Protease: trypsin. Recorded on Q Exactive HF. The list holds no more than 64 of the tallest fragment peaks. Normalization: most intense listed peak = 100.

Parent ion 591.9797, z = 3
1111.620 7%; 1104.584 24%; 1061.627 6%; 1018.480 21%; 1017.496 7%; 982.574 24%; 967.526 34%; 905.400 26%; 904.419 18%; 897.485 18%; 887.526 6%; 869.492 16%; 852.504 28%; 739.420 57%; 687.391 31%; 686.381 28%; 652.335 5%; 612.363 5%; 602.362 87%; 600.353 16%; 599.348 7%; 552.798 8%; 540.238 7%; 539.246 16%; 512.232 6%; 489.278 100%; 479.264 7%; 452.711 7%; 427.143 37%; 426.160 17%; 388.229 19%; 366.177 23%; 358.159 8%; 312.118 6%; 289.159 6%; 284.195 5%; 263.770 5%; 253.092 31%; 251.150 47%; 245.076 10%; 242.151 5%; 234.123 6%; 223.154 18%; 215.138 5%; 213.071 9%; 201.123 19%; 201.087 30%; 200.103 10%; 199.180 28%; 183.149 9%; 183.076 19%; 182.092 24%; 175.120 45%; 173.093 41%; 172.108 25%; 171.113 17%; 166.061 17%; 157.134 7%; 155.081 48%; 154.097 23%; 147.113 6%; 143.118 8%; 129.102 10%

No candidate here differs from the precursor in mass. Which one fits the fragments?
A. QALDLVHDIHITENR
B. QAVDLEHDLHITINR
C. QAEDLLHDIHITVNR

Selected: C, QAEDLLHDIHITVNR. Matched b and y ion counts: 3 for A, 3 for B and 11 for C.

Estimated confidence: 99%
Annotation:
  175.120 y1
  289.159 y2
  388.229 y3
  489.278 y4
  602.362 y5
  739.420 y6
  852.504 y7
  967.526 y8
  1104.584 y9
  552.798 y9++
  200.103 b2
  182.092 b2-H2O
  183.076 b2-NH3
  312.118 b3-NH3
  426.160 b4-H2O
  427.143 b4-NH3
  539.246 b5-H2O
  652.335 b6-H2O
  904.419 b8-H2O
  905.400 b8-NH3
  452.711 b8-H2O++
  1017.496 b9-H2O
  1018.480 b9-NH3
  172.108 a2
  173.093 int AE-CO
  201.087 int AE
  201.123 int TV
  215.138 int IT
  223.154 int LH-CO
  245.076 int ED
  251.150 int LH
  253.092 int HD
  358.159 int EDL
  366.177 int LHD
  479.264 int DLLH